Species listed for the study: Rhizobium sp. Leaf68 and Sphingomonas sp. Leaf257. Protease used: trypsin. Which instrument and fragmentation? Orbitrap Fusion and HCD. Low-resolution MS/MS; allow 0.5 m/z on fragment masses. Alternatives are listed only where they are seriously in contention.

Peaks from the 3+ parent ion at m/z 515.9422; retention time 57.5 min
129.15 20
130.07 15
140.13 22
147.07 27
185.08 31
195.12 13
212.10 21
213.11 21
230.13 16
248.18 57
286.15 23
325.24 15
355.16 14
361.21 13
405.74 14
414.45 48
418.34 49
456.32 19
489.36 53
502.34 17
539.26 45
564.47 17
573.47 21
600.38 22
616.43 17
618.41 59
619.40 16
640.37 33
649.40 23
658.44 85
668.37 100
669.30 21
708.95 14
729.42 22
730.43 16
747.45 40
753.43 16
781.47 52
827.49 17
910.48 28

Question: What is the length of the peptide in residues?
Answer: Residues: 14.

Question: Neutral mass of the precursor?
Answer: It is 1544.805 Da, since (m/z − 1.00728) × 3 gives that value.

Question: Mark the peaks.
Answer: 147.07 (y1); 248.18 (y2); 361.21 (y3); 418.34 (y4); 489.36 (y5); 618.41 (y6); 747.45 (y7); 573.47 (y10++); 658.44 (y12++); 708.95 (y13++); 129.15 (y1-H2O); 230.13 (y2-H2O); 600.38 (y6-H2O); 729.42 (y7-H2O); 213.11 (b2-H2O); 668.37 (b6-H2O); 781.47 (b7-H2O); 910.48 (b8-H2O); 619.40 (y6 isotope); 669.30 (b6-H2O isotope)

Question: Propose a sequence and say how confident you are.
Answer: ETGLRELEEAGLTK (99%)

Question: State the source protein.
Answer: DUF883 domain-containing protein (HKX05_05945, A0A7Y7QUW5, Sphingomonas sanguinis), residues 102 to 115; it is shared, with other genes numbering 3.

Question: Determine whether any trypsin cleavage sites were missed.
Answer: n = 1; after R5.

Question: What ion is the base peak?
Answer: The annotation at m/z 668.37 is b6-H2O, which stands for the first 6 residues (ETGLRE), charge 1+ after loss of water.